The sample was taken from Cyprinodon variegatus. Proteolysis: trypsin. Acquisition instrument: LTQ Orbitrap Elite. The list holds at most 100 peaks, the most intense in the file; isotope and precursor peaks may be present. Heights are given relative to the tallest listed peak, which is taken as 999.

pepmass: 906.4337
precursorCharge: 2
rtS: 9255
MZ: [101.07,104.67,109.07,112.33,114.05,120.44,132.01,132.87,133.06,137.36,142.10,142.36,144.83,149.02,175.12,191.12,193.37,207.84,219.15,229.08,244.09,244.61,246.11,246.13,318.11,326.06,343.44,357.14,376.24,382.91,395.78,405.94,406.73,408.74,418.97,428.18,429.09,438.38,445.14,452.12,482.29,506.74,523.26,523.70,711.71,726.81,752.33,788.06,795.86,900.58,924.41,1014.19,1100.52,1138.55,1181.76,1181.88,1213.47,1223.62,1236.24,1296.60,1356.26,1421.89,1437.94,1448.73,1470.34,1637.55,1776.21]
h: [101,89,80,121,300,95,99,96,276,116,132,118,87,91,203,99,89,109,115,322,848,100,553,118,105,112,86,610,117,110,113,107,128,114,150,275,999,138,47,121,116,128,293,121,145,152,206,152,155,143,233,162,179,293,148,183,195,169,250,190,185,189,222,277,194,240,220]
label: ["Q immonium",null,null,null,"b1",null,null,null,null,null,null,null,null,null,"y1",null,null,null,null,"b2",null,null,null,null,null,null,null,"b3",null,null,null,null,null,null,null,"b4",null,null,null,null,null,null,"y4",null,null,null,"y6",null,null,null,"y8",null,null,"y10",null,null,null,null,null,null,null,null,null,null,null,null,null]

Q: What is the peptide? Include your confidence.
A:
1. (+42.01)-ADQAFVTLATNDNYAR (very high)